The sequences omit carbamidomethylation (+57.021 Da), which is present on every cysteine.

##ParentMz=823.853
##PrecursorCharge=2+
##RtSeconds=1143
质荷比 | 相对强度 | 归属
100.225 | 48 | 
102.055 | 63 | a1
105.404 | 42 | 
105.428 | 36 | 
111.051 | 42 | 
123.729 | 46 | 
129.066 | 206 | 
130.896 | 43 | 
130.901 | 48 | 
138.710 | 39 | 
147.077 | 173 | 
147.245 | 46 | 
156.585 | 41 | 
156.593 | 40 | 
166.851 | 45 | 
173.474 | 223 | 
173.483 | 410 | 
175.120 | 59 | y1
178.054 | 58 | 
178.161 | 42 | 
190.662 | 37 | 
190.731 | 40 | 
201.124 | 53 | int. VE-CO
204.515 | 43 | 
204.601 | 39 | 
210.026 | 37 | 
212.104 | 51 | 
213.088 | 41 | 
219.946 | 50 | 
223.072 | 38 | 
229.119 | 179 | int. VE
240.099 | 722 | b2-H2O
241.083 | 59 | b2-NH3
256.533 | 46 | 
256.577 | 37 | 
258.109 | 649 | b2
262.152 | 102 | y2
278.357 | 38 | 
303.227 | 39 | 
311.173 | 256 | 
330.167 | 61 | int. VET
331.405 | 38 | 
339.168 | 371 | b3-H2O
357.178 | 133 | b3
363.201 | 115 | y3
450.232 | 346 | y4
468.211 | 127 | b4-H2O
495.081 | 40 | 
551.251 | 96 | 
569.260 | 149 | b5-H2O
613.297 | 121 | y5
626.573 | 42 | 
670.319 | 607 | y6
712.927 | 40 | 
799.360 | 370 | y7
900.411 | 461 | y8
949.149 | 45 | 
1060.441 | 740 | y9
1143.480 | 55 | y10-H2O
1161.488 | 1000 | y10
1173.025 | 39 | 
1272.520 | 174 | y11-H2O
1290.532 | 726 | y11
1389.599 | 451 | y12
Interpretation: EQVETCTEGYSTSR (very strong)
Modifications: only the fixed ones; Chemical formula: C65H103N19O29S; Explained intensity: 74%; Bond coverage: 12 of 13; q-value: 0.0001; Taxon: Nitratidesulfovibrio vulgaris; Precursor neutral mass: 1645.691 Da; Residues whose order the peaks leave open: E1-Q2

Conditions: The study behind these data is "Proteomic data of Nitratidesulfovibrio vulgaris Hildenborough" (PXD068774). Source species: Nitratidesulfovibrio vulgaris str. Hildenborough. Cell pellets freeze-thaw lysed, deoxycholate, DTT/IAA, in-solution trypsin digestion, BSA spike, C18 ziptip desalting; nanoLC C18 120-min gradient, Orbitrap Fusion positive mode, CID MS2 in ion trap, label-free. Recorded for this sample: strain: Hildenborough DSM 644; material: whole cell pellet; treatment: no sulfamethoxazole; dose: 0 µM; medium: hydrogen, acetate, sulfate; time: day 31, late stationary phase; extract: tryptic digest of crude extract. The sample was digested using trypsin. Instrument and fragmentation method: Orbitrap Fusion, HCD.